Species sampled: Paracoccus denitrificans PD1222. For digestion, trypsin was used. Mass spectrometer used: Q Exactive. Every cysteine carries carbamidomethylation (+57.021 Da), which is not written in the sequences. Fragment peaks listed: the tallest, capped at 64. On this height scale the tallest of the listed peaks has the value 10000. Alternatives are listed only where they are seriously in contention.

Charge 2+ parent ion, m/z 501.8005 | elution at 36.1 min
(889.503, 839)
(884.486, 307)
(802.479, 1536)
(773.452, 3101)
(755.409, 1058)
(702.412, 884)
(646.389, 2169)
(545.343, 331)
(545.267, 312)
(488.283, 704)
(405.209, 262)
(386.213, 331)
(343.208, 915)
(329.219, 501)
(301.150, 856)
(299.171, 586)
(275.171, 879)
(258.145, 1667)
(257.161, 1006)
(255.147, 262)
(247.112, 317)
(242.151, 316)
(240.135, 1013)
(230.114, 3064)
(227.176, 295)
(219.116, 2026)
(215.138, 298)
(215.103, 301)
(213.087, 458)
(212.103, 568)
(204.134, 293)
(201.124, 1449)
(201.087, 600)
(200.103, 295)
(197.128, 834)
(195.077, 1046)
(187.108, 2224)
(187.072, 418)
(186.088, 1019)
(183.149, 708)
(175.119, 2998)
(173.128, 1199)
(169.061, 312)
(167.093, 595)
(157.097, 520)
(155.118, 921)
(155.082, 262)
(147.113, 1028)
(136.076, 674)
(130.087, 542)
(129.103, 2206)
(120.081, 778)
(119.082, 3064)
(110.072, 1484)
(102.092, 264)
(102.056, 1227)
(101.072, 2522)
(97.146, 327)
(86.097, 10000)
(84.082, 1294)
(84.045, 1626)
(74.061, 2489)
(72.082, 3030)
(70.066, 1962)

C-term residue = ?
R (arginine).

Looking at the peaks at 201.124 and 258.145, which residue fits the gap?
The gap equals 57.021 and corresponds to glycine (G), which has a residue mass of 57.021.

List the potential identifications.
LSGVTATVVR
Conf.: very strong, 99%

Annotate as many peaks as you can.
175.119 (y1) | 545.343 (y5) | 646.389 (y6) | 802.479 (y8) | 889.503 (y9) | 201.124 (b2) | 258.145 (b3) | 257.161 (y2-NH3) | 240.135 (b3-H2O) | 173.128 (a2) | 72.082 (imm V) | 74.061 (imm T) | 86.097 (imm L/I)

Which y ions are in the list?
y1, y5, y6, y8 and y9.

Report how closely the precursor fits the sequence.
The calculated m/z equals 501.8007; accordingly, the error equals -0.5 ppm.

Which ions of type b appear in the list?
b2 and b3.

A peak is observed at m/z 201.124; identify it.
That peak, m/z 201.124, is b2: the first 2 residues (LS), charge 1+.